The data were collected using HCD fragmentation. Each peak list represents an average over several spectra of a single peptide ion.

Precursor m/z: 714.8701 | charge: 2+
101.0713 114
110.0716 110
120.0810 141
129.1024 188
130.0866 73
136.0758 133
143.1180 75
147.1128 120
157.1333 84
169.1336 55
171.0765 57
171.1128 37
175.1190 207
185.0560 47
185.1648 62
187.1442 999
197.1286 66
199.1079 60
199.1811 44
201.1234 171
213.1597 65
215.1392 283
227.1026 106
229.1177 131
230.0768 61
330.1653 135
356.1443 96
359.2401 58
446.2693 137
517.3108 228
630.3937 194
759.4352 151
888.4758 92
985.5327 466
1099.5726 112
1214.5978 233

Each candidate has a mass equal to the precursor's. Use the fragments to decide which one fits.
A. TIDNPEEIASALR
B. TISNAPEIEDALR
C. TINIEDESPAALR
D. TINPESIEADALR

Answer: A
Matches (b and y ions) = 12 for A, 4 for B, 4 for C and 4 for D.

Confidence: very high, 99%
What each peak is: 175.12 (y1+); 187.14 (a2+); 197.13 (b2-H2O+); 199.11 (internal PE-CO); 201.12 (internal ID-CO); 215.14 (b2+); 227.10 (internal PE); 229.12 (internal ID); 230.08 (internal DN); 330.17 (b3+); 356.14 (internal PEE); 359.24 (y3+); 446.27 (y4+); 517.31 (y5+); 630.39 (y6+); 759.44 (y7+); 888.48 (y8+); 985.53 (y9+); 1099.57 (y10+); 1214.60 (y11+)